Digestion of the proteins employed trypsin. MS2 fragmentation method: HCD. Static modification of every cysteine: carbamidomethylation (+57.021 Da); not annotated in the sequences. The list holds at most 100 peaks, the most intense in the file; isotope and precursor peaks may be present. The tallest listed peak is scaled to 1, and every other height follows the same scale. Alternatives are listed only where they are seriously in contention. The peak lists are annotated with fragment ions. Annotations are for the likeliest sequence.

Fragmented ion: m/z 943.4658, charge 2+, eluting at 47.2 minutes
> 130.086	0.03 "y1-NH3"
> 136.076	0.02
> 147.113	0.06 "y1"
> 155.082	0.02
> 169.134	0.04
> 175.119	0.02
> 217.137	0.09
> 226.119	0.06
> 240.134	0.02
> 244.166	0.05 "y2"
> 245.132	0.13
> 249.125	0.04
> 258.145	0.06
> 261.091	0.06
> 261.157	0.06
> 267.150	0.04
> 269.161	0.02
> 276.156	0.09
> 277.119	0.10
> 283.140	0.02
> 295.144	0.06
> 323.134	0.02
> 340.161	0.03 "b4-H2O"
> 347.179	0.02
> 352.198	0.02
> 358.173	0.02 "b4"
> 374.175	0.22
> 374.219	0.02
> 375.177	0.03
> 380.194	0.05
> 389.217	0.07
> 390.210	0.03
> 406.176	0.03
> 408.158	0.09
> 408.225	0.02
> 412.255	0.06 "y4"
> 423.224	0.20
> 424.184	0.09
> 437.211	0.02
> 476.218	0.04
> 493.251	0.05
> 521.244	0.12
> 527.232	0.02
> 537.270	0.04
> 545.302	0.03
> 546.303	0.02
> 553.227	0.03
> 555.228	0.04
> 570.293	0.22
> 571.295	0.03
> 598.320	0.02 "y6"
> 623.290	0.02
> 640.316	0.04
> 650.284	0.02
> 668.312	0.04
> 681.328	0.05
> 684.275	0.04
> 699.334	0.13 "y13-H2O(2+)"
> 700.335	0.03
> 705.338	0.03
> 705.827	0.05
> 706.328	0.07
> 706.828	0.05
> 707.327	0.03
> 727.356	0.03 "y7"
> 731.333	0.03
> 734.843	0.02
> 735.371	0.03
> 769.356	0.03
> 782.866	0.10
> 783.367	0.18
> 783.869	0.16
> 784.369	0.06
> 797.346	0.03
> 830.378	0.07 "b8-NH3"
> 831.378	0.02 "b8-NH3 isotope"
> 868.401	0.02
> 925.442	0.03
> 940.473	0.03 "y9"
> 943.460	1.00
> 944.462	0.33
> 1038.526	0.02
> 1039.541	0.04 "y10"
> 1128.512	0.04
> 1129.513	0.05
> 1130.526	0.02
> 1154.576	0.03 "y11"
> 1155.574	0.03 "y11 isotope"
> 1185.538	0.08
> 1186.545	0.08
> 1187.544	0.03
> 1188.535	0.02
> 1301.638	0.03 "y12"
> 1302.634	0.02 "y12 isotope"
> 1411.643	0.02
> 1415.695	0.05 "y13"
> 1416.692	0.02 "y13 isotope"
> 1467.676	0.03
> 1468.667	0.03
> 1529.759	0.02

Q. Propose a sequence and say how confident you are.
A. AGQTLNFDVNVEGEPAPK (prob. 0.90)

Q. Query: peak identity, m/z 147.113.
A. m/z 147.113 is due to y1, that is, the last residue (K), charge 1+.

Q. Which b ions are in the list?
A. b4.

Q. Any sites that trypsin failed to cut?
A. Count: 0.

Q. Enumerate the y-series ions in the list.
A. y1, y2, y4, y6, y7, y9, y10, y11, y12 and y13.